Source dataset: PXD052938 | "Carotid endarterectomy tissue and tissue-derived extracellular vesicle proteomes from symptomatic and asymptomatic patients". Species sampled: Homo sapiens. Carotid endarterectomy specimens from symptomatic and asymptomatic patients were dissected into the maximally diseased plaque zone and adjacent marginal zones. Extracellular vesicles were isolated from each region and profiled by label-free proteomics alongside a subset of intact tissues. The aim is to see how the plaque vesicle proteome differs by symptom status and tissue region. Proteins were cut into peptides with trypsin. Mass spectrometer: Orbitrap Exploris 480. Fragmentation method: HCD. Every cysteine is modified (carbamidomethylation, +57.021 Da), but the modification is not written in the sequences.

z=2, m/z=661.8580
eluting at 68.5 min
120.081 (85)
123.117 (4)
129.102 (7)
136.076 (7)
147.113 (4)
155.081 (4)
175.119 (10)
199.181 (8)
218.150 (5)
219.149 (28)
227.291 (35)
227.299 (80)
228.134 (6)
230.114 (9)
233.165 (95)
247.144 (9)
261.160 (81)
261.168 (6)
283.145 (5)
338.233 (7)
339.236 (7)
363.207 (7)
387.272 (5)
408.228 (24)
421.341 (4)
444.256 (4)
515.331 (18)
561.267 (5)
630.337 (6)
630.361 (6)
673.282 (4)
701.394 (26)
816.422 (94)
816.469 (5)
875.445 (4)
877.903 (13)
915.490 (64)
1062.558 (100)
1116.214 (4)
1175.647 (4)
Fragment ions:
* 175.119 = y1 +R
* 387.272 = y3 +IV
* 515.331 = y4 +Q
* 630.361 = y5 +D
* 701.394 = y6 +A
* 816.422 = y7 +D
* 915.490 = y8 +V
* 1062.558 = y9 +F
* 1175.647 = y10 +L
* 261.160 = b2 +FL
* 408.228 = b3 +F
* 233.165 = a2
* 219.149 = internal FV-CO
* 247.144 = internal FV
* 120.081 = immonium F
Putative peptide: FLFVDADQIVR
Confidence: 99%
Close rivals: nothing close
PTMs: none; Molecular formula: C62H95N15O17; Calculated mass: 1321.7030 Da; Mass error: -1.2 ppm; Backbone bonds with an ion: 9 of 10; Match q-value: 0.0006; Source protein: UDP-glucose:glycoprotein glucosyltransferase 1 (UGGT1, Q9NYU2)